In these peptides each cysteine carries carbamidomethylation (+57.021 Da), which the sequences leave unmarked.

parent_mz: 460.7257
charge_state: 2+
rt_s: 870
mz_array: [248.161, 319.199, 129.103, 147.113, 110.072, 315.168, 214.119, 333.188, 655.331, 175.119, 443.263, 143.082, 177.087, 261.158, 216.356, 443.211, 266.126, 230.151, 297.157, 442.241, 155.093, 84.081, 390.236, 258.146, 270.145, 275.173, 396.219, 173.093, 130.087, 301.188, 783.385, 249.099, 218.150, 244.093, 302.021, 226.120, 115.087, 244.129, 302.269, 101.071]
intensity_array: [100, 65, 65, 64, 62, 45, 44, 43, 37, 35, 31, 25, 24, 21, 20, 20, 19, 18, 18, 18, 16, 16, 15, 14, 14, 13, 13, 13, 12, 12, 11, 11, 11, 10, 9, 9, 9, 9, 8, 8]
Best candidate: HQSHAGQR [very likely]
Mods: none | Error: -0.4 ppm | Share of listed intensity explained: 18% | Backbone bonds with an ion: 3 of 7 | Neutral mass: 919.437 Da | Order not fixed by the main ion series: S3-Q7
Peaks accounted for: 175.119 -> y1 +R | 655.331 -> y6 | 783.385 -> y7 +Q | 266.126 -> b2 +HQ | 249.099 -> b2-NH3 | 101.071 -> imm Q | 110.072 -> imm H

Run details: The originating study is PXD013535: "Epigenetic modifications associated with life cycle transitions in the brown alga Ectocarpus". Sample: Ectocarpus siliculosus. Conditions of this sample: strain: Ec32; material: histones from isolated nuclei; extract: acid-extracted histones, SDS-PAGE gel band, protease digest. Protease for the digest: trypsin. Precursors were fragmented using HCD; instrument: Q Exactive HF-X.